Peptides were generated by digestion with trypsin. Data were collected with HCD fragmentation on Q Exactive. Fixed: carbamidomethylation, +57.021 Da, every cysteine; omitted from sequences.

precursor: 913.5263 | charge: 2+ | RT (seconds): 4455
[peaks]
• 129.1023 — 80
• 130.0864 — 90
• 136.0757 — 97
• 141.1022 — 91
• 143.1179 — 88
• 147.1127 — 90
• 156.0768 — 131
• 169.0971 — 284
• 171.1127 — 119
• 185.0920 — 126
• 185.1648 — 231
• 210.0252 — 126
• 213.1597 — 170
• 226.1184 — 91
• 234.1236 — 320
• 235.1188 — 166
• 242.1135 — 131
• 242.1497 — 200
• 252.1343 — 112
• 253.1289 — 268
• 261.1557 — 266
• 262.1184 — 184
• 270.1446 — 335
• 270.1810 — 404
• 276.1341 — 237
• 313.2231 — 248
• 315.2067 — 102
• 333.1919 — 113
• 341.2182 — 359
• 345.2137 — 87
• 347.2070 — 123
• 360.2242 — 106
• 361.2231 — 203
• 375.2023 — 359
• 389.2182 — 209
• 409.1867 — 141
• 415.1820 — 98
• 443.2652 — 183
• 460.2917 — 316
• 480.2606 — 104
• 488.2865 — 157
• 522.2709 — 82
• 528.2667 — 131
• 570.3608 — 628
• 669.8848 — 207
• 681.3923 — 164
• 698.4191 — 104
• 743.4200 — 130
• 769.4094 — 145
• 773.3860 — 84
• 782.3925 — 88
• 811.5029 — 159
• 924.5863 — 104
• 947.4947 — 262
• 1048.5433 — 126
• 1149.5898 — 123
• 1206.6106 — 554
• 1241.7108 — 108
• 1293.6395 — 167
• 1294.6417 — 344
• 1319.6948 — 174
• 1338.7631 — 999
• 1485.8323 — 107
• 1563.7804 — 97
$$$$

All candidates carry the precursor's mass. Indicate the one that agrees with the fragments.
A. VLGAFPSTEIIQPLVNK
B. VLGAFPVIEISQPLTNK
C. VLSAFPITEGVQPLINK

Candidate A.

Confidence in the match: 99%
What each peak is:
y1-H2O: 129.1023
y1-NH3: 130.0864
y1: 147.1127
a2: 185.1648
b2: 213.1597
internal LGA: 242.1497
y2: 261.1557
b3: 270.1810
internal GAF: 276.1341
a4: 313.2231
b4: 341.2182
y3: 360.2242
internal LGAF: 389.2182
internal PSTE: 415.1820
a5: 460.2917
b5: 488.2865
internal PSTEI: 528.2667
y5: 570.3608
y12^2: 669.8848
y6-NH3: 681.3923
y6: 698.4191
y13^2: 743.4200
y7: 811.5029
y8: 924.5863
y11: 1241.7108
y12: 1338.7631
y13: 1485.8323